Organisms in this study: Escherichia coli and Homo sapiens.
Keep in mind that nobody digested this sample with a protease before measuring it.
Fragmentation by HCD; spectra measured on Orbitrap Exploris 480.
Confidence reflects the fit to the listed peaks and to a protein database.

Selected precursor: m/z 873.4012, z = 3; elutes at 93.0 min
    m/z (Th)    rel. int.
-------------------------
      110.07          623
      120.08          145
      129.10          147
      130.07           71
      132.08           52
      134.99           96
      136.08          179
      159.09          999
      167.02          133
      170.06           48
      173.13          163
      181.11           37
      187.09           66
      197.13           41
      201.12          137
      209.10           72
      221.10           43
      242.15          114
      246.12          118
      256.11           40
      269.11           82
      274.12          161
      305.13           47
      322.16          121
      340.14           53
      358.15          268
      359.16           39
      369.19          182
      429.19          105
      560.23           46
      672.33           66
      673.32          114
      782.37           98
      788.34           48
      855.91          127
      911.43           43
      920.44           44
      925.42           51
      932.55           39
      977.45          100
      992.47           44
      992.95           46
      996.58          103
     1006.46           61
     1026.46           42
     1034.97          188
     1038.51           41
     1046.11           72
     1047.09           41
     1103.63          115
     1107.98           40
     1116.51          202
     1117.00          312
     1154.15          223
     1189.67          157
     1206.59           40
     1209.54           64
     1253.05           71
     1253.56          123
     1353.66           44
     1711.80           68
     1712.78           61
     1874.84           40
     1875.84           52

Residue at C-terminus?
Alanine [A].

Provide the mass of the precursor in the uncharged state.
In daltons, 2617.182, from (m/z − 1.00728) × 3.

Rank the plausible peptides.
ISWYDNEFGYSNRVVDLMAHMA [confident]

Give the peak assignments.
* 221.10 = y2
* 358.15 = y3
* 429.19 = y4
* 560.23 = y5
* 673.32 = y6
* 788.34 = y7
* 672.33 = y12++
* 782.37 = y14++
* 855.91 = y15++
* 920.44 = y16++
* 977.45 = y17++
* 1034.97 = y18++
* 1116.51 = y19++
* 1209.54 = y20++
* 1253.05 = y21++
* 201.12 = b2
* 340.14 = y3-H2O
* 911.43 = y16-H2O++
* 1026.46 = y18-NH3++
* 1107.98 = y19-NH3++
* 369.19 = b3-H2O
* 173.13 = a2
* 181.11 = int(AH-CO)
* 209.10 = int(AH)
* 246.12 = int(SW-CO)
* 256.11 = int(SW-H2O)
* 269.11 = int(HM)
* 274.12 = int(SW)
* 110.07 = H immonium
* 120.08 = F immonium
* 136.08 = Y immonium
* 159.09 = W immonium
* 1117.00 = y19++ iso1
* 1253.56 = y21++ iso1

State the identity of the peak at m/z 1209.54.
m/z 1209.54, ion y20++, the last 20 residues (WYDNEFGYSNRVVDLMAHMA), charge 2+.

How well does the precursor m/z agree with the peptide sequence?
m/z calculated: 873.3983. Resulting error: +3.4 ppm.

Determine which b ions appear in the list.
b2.

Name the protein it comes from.
Glyceraldehyde-3-phosphate dehydrogenase (GAPDH, P04406, Homo sapiens), residues 311 to 332.